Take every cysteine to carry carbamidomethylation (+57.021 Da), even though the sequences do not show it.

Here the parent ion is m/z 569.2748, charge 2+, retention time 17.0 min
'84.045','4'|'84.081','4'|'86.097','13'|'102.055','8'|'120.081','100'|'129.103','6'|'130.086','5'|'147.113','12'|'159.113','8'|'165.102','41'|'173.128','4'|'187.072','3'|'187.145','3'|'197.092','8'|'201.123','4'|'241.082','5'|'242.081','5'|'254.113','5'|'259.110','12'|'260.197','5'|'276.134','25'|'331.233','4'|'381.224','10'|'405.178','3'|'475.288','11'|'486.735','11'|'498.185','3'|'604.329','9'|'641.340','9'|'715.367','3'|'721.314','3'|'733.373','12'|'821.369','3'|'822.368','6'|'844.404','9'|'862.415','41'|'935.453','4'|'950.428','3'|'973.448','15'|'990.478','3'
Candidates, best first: {"FQEEEGSALK": "99%"}
Modifications: none; Molecular formula: C49H76N12O19; Calculated mass: 1136.5350 Da; Bonds covered: 8 of 9; Stretches of unproven order: G6-S7
Explained peaks:
84.045 → immonium E-H2O
84.081 → immonium K-NH3
86.097 → immonium L/I
102.055 → immonium E
120.081 → immonium F
129.103 → y1-H2O
130.086 → y1-NH3
147.113 → y1
187.072 → internal-EG
259.110 → b2-NH3
260.197 → y2
276.134 → b2
331.233 → y3
405.178 → b3
475.288 → y5
486.735 → y9-H2O++
604.329 → y6
715.367 → y7-H2O
733.373 → y7
844.404 → y8-H2O
862.415 → y8
973.448 → y9-NH3
990.478 → y9

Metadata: The specimen is from Homo sapiens. Sample conditions: run type: fraction series; strain: Hep3B; material: cells; health: hepatocellular carcinoma; method: Q Exactive, data-dependent LC-MS/MS; fraction: fraction 14. Tandem mass spectra were obtained by HCD.